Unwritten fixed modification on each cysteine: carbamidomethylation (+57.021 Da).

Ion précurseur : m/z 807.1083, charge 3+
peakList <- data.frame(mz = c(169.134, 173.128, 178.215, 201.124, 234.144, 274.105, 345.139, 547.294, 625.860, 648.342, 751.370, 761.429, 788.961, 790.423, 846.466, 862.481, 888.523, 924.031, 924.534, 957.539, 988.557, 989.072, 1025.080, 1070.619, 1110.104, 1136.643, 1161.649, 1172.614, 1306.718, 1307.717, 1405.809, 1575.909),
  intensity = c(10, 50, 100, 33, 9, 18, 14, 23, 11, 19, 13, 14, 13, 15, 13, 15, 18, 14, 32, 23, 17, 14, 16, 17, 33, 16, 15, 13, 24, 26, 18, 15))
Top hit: VTGDAEATVGLVAVDKAVYVLNSK
Match probability: 0.90
Close rivals: none close
PTMs: none; Chemical formula: C107H179N27O36; Calculated monoisotopic mass: 2418.3006 Da; Mass error: +1.0 ppm; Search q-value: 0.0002; Protein match: Complement C3 (LOC714514, A0A5F7ZKP5); Taxon: Macaca mulatta; Neutral mass: 2418.303 Da; Order taken from the database: V1-T2, G3-A5, T8-V9, G10-L11, A13-V14, D15-N22, S23-K24
Matched peaks: [(173.128, "a2"), (201.124, "b2"), (234.144, "y2"), (274.105, "TGD internal"), (345.139, "TGDA internal"), (790.423, "b17-H2O²⁺"), (888.523, "y17²⁺"), (924.031, "y18²⁺"), (988.557, "y19²⁺"), (1110.104, "y22²⁺"), (1136.643, "y10"), (1306.718, "y12"), (1307.717, "y12 M+1"), (1405.809, "y13"), (1575.909, "y15")]

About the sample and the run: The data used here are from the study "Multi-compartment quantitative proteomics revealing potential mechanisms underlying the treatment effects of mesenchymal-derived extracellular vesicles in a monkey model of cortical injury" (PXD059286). The sample originates from Macaca mulatta. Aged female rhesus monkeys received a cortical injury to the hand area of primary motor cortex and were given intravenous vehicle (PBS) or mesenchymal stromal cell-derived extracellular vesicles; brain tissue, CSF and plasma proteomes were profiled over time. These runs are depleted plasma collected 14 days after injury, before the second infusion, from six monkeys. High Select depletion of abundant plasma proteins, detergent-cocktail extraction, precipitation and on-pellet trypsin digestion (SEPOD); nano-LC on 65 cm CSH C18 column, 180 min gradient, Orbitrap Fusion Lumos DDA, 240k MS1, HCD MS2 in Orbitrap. Sample details: material: depleted plasma; health: cortical injury of primary motor cortex; time: 14 days after injury (before second infusion). Proteins were proteolysed with trypsin. For these measurements the instrument was Orbitrap Fusion Lumos and fragmentation was done by HCD.